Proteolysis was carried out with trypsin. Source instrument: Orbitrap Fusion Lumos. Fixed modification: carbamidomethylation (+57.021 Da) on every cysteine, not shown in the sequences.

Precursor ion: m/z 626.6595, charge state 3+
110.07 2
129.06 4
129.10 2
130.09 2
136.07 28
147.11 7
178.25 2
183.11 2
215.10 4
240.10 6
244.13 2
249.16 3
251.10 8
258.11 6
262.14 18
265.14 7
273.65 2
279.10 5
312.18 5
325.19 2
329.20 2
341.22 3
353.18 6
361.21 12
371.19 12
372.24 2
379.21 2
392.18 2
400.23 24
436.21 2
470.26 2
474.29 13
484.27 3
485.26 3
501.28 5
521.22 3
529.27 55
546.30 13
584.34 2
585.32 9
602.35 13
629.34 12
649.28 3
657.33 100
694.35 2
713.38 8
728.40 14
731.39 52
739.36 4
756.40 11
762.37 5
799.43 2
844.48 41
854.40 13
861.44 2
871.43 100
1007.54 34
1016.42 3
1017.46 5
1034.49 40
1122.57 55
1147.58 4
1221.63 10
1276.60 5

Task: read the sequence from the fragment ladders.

A precursor at m/z 626.6595 with charge 3+ means a neutral mass of 1876.957 Da.

y series read C-terminus first; origin at water plus a proton (19.018):
y1 147.11: +128.09 = K
y2 262.14: +115.03 = D
y3 361.21: +99.07 = V
y4 474.29: +113.08 = L/I
y5 602.35: +128.06 = Q
y6 731.39: +129.04 = E
y7 844.48: +113.09 = L/I
y8 1007.54: +163.06 = Y
y9 1122.57: +115.03 = D
y10 1221.63: +99.06 = V
Going from the last y ion to the whole peptide (MH+): 656.33 = a gap, left open

b series, reading in from the N-terminus, initial value a proton (1.007):
b 400.23: +399.22 = a gap, left open
b 529.27: +129.04 = E
b 657.33: +128.06 = Q
b 756.40: +99.07 = V
b 871.43: +115.03 = D
b 1034.49: +163.06 = Y
b 1147.58: +113.09 = L/I
b 1276.60: +129.02 = E

Result: {399.22}EQVDYLEQLVDK, incomplete where a mass is shown. Leu and Ile weigh the same, so both are written L.

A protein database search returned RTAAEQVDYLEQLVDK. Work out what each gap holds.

399.22: RTAA, 399.223 by calculation
Whole peptide: calculated 1876.953 Da, measured 1876.957.

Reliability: firm
Assignments: 129.10: y1-H2O | 130.09: y1-NH3 | 136.07: Imm-Y | 147.11: y1 | 215.10: int VD | 240.10: int EQ-H2O | 244.13: y2-H2O | 251.10: int DY-CO | 258.11: int EQ | 262.14: y2 | 265.14: b5++ | 279.10: int DY | 341.22: int QLV | 353.18: int LEQ-H2O | 361.21: y3 | 371.19: int LEQ | 372.24: a4 | 392.18: int DYL | 400.23: b4 | 436.21: b8++ | 474.29: y4 | 484.27: int LEQL | 501.28: a5 | 521.22: int DYLE | 529.27: b5 | 584.34: y5-H2O | 585.32: y5-NH3 | 602.35: y5 | 629.34: a6 | 657.33: b6 | 713.38: y6-H2O | 728.40: a7 | 731.39: y6 | 756.40: b7 | 844.48: y7 | 854.40: b8-NH3 | 861.44: y15++ | 871.43: b8 | 1007.54: y8 | 1017.46: b9-NH3 | 1034.49: b9 | 1122.57: y9 | 1147.58: b10 | 1221.63: y10 | 1276.60: b11